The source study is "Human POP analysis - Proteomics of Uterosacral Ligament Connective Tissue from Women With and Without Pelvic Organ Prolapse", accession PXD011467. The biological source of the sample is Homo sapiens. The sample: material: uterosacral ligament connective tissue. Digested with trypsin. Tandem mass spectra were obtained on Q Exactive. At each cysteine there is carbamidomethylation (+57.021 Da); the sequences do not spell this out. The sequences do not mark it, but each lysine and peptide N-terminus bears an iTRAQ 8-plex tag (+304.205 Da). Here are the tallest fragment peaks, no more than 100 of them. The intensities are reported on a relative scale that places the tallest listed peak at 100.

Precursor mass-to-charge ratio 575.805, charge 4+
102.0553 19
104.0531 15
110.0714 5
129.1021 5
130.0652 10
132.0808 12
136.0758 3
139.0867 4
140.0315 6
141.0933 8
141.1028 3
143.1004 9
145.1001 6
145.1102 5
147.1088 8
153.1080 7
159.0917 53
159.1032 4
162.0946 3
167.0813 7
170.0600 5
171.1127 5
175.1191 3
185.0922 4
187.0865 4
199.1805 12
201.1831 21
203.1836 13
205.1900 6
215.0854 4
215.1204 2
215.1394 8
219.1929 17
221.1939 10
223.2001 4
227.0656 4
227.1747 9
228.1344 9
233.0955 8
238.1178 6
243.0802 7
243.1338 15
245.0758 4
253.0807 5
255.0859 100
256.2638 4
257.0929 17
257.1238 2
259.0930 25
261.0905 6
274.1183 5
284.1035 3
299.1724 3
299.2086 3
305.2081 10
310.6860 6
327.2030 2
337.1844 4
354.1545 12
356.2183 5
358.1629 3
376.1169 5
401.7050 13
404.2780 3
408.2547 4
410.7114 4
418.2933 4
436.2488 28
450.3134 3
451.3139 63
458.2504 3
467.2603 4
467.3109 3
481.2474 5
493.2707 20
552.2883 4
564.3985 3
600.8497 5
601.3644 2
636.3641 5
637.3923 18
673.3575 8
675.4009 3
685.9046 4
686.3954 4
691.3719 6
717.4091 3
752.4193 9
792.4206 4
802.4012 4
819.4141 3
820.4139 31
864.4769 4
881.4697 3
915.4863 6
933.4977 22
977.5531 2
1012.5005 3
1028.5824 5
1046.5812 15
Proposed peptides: {"MGPTELLIEMEDWK": "99%"}
Chemical formula: C89[13C]14H166N22[15N]2O30S2
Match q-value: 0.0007
Source protein: Fibrinogen beta chain (FGB, P02675)
Species: Homo sapiens
Measured neutral mass: 2299.191 Da
Order not fixed by the main ion series: P3-T4, I8-E9
Ions assigned: Imm-E 102.0553, Imm-M 104.0531, Imm-W 159.0917, cleaved tag 305.2081, y2-NH3 2+ 310.6860, int. ELL 356.2183, int. MED 376.1169, a1 408.2547, b1 436.2488, y1 451.3139, b2 493.2707, y2 637.3923, b4-H2O 673.3575, b4 691.3719, y3 752.4193, a5 792.4206, b5-H2O 802.4012, b5 820.4139, y4 881.4697, b6-H2O 915.4863, b6 933.4977, y5 1012.5005, b7-H2O 1028.5824, b7 1046.5812